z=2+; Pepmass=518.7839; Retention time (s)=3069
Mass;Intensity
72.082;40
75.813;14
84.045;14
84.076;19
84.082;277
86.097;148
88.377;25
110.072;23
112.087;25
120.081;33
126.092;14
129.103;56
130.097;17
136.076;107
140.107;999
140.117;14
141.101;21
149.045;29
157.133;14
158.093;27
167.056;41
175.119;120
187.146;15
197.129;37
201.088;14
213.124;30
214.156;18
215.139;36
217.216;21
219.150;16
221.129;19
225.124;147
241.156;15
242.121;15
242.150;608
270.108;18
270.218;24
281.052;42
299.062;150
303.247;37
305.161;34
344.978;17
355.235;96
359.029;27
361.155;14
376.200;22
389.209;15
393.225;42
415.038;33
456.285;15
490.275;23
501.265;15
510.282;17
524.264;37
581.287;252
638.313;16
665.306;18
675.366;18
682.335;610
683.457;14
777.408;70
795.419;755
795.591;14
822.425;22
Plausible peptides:
- GK[+56.0262]LTGMAFR (0.90)
Mods: propionylation on K2 | Calculated mass: 1035.5535 Da | Precursor mass error: -0.3 ppm | Explained intensity: 58% | Cleavages seen: 7 of 8
Assigned peaks:
86.097	imm L/I
112.087	imm R-NH3
120.081	imm F
158.093	y1-NH3
175.119	y1
187.146	int. LT-CO
197.129	int. LT-H2O
214.156	a2
215.139	int. LT
225.124	b2-NH3
242.150	b2
305.161	y2-NH3
355.235	b3
361.155	int. TGMA
376.200	y3-NH3
389.209	y7-H2O^2
393.225	y3
456.285	b4
490.275	y8^2
524.264	y4
581.287	y5
665.306	y6-NH3
682.335	y6
777.408	y7-H2O
795.419	y7

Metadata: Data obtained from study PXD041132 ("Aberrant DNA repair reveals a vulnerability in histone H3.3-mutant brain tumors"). Species of origin: Homo sapiens. Cleavage enzyme: trypsin. Instrument used: Q Exactive HF. Fragmentation used: HCD.